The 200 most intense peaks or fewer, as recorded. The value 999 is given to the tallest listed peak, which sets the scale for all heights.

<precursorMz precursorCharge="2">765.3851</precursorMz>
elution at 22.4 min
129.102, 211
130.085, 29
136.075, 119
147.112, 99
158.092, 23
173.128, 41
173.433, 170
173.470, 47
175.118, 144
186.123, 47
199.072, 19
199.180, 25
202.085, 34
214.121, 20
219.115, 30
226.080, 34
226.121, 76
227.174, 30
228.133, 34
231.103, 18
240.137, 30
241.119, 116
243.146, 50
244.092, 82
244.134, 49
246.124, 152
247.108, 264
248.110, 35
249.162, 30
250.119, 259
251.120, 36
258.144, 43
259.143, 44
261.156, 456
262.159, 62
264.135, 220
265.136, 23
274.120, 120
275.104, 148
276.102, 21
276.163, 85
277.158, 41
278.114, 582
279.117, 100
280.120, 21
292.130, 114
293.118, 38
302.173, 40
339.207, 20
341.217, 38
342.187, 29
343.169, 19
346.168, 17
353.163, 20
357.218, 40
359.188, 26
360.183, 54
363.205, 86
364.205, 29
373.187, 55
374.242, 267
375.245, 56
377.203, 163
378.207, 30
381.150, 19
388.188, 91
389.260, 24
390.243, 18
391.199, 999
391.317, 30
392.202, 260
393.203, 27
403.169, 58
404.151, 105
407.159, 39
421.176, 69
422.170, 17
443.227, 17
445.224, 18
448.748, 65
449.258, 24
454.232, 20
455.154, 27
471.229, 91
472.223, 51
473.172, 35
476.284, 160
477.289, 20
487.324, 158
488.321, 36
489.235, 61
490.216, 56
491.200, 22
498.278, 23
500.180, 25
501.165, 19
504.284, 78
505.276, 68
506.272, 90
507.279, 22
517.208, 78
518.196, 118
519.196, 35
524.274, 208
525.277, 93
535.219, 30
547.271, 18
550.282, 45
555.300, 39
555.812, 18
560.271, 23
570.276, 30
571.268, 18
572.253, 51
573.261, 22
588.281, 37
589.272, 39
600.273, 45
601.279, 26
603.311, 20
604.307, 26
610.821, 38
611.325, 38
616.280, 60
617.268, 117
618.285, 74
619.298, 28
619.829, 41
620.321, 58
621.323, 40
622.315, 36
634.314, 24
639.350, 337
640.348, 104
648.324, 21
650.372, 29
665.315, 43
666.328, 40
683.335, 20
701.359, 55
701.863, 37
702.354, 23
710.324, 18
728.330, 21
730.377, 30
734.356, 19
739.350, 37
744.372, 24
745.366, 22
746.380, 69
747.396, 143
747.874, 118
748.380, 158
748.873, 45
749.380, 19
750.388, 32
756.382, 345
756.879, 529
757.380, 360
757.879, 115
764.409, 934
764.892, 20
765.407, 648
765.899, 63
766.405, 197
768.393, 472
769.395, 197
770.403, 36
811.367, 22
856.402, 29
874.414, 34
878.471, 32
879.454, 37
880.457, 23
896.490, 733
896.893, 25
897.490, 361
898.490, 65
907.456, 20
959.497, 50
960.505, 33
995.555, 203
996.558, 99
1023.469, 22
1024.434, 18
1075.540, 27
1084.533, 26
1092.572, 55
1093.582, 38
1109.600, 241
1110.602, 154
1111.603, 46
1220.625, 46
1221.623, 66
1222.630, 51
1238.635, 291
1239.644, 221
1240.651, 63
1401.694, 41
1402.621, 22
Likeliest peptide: QYENVKEYSLTR
Confidence in the match: 99%
Modifications: none
Chemical formula: C67H104N18O23
Calculated mass: 1528.7522 Da
Precursor error: +2.3 ppm
Matched intensity: 44%
Cleavages seen: 11 of 11
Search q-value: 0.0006
Protein match: Bacterial extracellular solute-binding protein, family 7 (HMPREF0397_0438, D5RB53)
Neutral mass: 1528.756 Da
Matched peaks: 136.08 is immonium Y; 158.09 is y1-NH3; 175.12 is y1; 186.12 is internal NV-CO; 214.12 is internal NV; 240.14 is internal KE-H2O; 244.09 is internal EN; 258.14 is internal KE; 259.14 is y2-NH3; 264.14 is a2; 265.14 is a2 isotope; 274.12 is b2-H2O; 275.10 is b2-NH3; 276.16 is y2; 292.13 is b2; 302.17 is internal SLT; 339.21 is internal VKE-H2O; 357.22 is internal VKE; 373.19 is b6-NH3++; 403.17 is b3-H2O; 404.15 is b3-NH3; 407.16 is internal YEN; 421.18 is b3; 448.75 is y7++; 476.28 is y4; 477.29 is y4 isotope; 498.28 is y8++; 517.21 is b4-H2O; 518.20 is b4-NH3; 519.20 is b4-NH3 isotope; 535.22 is b4; 555.30 is y9++; 571.27 is b9++; 610.82 is y10-H2O++; 611.33 is y10-H2O++ isotope; 616.28 is b5-H2O; 617.27 is b5-NH3; 619.30 is b10-NH3++; 619.83 is y10++; 622.32 is y5-NH3; 639.35 is y5; 640.35 is y5 isotope; 701.36 is y11++; 701.86 is y11++ isotope; 744.37 is b6-H2O; 745.37 is b6-NH3; 750.39 is y6-H2O; 756.38 is prec-H2O++; 756.88 is prec-NH3++; 757.38 is prec-NH3++ isotope; 757.88 is prec-NH3++ 2nd isotope; 768.39 is y6; 769.40 is y6 isotope; 770.40 is y6 2nd isotope; 878.47 is y7-H2O; 879.45 is y7-NH3; 880.46 is y7-NH3 isotope; 896.49 is y7; 897.49 is y7 isotope; 898.49 is y7 2nd isotope; 995.56 is y8; 996.56 is y8 isotope; 1092.57 is y9-NH3; 1093.58 is y9-NH3 isotope; 1109.60 is y9; 1110.60 is y9 isotope; 1111.60 is y9 2nd isotope; 1220.63 is y10-H2O; 1221.62 is y10-NH3; 1222.63 is y10-NH3 isotope; 1238.64 is y10; 1239.64 is y10 isotope; 1240.65 is y10 2nd isotope; 1401.69 is y11

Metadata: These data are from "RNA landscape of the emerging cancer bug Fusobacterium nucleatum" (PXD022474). The sample comes from Fusobacterium nucleatum subsp. nucleatum ATCC 23726. Recorded for this sample: strain: ATCC 23726. The digesting enzyme was trypsin. Instrument: Orbitrap Fusion (fragmentation by HCD).